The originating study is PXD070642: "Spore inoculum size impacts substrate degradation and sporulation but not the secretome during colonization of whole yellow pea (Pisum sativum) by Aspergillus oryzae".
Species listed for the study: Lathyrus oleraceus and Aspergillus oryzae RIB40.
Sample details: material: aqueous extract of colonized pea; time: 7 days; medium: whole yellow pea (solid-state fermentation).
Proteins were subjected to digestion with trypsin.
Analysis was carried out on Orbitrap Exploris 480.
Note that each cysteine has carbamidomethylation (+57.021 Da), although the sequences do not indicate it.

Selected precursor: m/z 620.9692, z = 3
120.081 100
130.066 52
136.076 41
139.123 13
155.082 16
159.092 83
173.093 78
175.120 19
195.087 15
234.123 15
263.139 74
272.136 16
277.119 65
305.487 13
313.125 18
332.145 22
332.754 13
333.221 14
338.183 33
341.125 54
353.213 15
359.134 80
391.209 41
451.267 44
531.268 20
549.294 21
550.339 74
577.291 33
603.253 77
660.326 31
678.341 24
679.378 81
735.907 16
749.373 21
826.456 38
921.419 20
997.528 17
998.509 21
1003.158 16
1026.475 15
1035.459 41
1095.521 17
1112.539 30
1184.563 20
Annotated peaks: y1 (175.12), y2 (338.18), y3 (451.27), y4 (550.34), y5 (679.38), y6 (826.46), y8 (997.53), y9 (1112.54), b2 (195.09), b4 (391.21), b5 (577.29), b6 (678.34), b7 (749.37), b9 (921.42), b10 (1035.46), y9-NH3 (1095.52), b6-H2O (660.33), a5 (549.29), int GP (155.08), int TA (173.09), int FE (277.12), Imm-F (120.08), Imm-Y (136.08), Imm-W (159.09)
Ranking:
* HGPVWTADGNFEVLYR (prob. 99%)
Molecular formula: C86H121N23O24; Mass error: -5.2 ppm; Bond coverage: 13 of 15; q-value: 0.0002; Observed mass: 1859.886 Da; Order not fixed by the main ion series: H1-G2, P3-V4